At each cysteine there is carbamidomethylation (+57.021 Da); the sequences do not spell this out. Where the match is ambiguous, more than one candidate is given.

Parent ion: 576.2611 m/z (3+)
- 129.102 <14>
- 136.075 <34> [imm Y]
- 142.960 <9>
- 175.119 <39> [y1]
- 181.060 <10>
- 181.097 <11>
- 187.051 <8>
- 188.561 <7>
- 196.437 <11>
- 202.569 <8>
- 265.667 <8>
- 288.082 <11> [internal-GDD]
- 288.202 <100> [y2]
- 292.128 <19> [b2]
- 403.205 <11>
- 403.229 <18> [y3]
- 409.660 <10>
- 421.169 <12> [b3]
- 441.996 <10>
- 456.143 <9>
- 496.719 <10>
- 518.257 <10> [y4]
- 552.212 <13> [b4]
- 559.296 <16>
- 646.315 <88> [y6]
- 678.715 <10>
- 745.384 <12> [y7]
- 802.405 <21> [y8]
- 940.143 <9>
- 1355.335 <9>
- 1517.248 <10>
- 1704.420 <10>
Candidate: YQEMQSSAGVAGDDLR
Certainty: 99%
Elemental formula: C70H111N21O28S
Theoretical neutral mass: 1725.7628 Da
Explained intensity: 65%
Cleavages seen: 10 of 15
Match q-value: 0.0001
Protein match: Keratin 5 (LOC115584555, A0A671UA90)
Residues: 353-368
Organism: Sparus aurata
Measured neutral mass: 1725.761 Da
Order not fixed by the main ion series: Y1-Q2, Q5-A8, A11-G12

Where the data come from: Biological source: Sparus aurata. Recorded for this sample: material: skin mucus; treatment: hypoxia. For digestion, trypsin was used. Mass spectrometer used: Q Exactive.